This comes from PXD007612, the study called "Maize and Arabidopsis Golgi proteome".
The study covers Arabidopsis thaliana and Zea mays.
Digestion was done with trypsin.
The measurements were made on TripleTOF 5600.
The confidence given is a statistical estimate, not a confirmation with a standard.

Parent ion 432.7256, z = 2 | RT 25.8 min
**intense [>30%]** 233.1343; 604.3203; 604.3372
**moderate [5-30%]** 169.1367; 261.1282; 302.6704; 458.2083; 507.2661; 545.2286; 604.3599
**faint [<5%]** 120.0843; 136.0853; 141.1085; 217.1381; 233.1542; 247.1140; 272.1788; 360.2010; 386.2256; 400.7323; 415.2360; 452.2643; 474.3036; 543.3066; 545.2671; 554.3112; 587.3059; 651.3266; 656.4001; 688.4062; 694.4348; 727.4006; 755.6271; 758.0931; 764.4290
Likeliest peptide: (ac)-M(ox)AVLMNK
Match confidence: toss-up, 40%
Lower-ranked matches: M(ox)IPFGAGR (long shot, 15%)
More than one sequence is compatible with the scan.
Identified fragments for the leading candidate: 604.3599 = y5; 302.6704 = y5 2+; 587.3059 = y5-NH3